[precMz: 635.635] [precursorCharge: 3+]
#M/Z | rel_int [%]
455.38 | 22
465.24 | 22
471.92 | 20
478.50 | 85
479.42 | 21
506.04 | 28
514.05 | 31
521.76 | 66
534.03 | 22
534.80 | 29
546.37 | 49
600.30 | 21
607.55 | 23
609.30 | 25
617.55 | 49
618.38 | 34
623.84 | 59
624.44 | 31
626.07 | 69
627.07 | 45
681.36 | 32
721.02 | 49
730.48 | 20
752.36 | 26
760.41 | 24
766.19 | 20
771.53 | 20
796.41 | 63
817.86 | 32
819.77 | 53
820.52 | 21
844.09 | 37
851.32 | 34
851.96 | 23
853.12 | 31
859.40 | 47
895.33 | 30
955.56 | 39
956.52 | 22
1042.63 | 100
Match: AEYTPEGFTLDGSSFVGK (high)
Chemical formula: C86H125N19O30
Calculated mass: 1903.8840 Da
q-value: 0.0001
Precursor neutral mass: 1903.883 Da
Ion assignments: 796.41 y8, 546.37 b10-H2O²⁺, 721.02 y14²⁺, 851.32 b16²⁺, 681.36 y7, 624.44 y6, 853.12 y16²⁺, 895.33 b8, 506.04 y10²⁺, 465.24 b4, 455.38 y9²⁺, 771.53 y15²⁺

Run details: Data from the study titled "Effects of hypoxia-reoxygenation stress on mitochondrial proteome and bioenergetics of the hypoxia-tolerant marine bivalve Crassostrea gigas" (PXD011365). Sample source (organism): Magallana gigas. Sample conditions: material: gill mitochondria; extract: phosphoprotein-enriched mitochondrial proteins. Protein cleavage by trypsin. Fragments were measured at unit resolution, so match them within 0.5 m/z.